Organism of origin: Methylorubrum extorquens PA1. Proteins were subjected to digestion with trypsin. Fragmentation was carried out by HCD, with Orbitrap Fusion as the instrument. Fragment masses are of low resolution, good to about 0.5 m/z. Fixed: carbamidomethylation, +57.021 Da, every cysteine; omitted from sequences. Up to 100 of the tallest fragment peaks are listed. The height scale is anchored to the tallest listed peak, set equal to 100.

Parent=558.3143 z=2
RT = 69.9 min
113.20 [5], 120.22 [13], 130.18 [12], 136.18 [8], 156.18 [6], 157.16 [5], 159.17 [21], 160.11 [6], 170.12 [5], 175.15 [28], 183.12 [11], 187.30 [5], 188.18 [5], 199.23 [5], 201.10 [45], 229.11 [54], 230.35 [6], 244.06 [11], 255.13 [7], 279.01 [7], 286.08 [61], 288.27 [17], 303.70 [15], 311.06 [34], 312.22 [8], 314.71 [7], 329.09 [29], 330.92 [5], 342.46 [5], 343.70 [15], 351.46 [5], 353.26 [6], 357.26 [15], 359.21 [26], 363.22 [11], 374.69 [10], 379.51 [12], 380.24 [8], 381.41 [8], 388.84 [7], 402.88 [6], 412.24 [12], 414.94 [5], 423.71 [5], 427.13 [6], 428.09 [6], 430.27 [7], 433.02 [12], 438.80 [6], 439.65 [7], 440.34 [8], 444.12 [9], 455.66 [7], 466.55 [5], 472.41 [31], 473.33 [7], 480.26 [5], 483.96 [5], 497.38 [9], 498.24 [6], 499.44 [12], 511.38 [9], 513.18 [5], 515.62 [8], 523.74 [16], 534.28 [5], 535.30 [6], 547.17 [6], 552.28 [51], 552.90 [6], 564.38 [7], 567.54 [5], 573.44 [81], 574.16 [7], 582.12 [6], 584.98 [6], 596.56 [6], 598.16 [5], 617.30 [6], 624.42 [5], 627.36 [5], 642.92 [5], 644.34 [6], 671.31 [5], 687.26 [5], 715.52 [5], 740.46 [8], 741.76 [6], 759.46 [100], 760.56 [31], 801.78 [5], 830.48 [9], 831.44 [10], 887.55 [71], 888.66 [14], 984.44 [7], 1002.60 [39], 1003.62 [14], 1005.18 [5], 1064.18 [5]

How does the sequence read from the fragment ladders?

Given a precursor m/z of 558.3143 and a charge of 2+, the neutral mass equals 1114.614 Da.

y series read C-terminus first; origin at water plus a proton (19.018):
y1 175.15: +156.13 = R
y2 288.27: +113.12 = L/I
y3 359.21: +70.94 = A
y4 472.41: +113.20 = L/I
y5 573.44: +101.03 = T
y6 759.46: +186.02 = W
y7 830.48: +71.02 = A
y8 887.55: +57.07 = G
y9 1002.60: +115.05 = D
Subtracting the last y ion from MH+: 113.02 = L/I

The b-ion series, read from the N-terminus, with a start of 1.007 (one proton):
b2 229.11: +228.10 = tentatively D + L/I, or E + V, or M + P, or N + N, order unknown
b3 286.08: +56.97 = G
b4 357.26: +71.18 = A
b6 644.34: +287.08 = tentatively M + R, or T + W, order unknown

Matched to IDGAWTLAIR, 1114.613 Da calc. The mass differences alone cannot distinguish L from I.

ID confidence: 99%
Fragment annotation:
159.17  immonium W
175.15  y1+
201.10  a2+
229.11  b2+
286.08  b3+
288.27  y2+
357.26  b4+
359.21  y3+
472.41  y4+
473.33  y4+ isotope
573.44  y5+
644.34  b6+
759.46  y6+
760.56  y6+ isotope
830.48  y7+
887.55  y8+
888.66  y8+ isotope
1002.60  y9+
1003.62  y9+ isotope